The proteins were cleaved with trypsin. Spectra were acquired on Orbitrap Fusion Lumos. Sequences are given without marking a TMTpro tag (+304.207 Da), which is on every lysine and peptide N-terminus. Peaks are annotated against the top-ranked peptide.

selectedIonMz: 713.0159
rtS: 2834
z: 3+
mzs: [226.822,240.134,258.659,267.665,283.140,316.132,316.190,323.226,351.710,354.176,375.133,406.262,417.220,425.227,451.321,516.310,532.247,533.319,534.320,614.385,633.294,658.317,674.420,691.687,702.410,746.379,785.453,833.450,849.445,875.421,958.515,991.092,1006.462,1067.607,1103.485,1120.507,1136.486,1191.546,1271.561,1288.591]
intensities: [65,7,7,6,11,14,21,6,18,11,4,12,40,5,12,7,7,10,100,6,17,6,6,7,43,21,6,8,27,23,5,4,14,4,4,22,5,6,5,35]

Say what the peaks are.
417.220 = y4, 532.247 = y5, 633.294 = y6, 746.379 = y7, 875.421 = y8, 1006.462 = y9, 1120.507 = y10, 1191.546 = y11, 1288.591 = y12, 406.262 = b1, 534.320 = b2, 702.410 = b4, 849.445 = b5, 1103.485 = y10-17, 1271.561 = y12-17, 516.310 = b2-18, 674.420 = a4, 691.687 = prec-64^3, 283.140 = PAN internal, 316.132 = PAM[Oxidation] internal, 375.133 = NME internal

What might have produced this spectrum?
TQPAM[Oxidation]PANMELTDGGQR
Reliability: very high

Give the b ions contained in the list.
b1, b2, b4 and b5.

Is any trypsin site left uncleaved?
None were missed.

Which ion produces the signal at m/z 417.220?
Identity of m/z 417.220: y4 - the last 4 residues (GGQR), charge 1+.

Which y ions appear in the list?
y4, y5, y6, y7, y8, y9, y10, y11 and y12.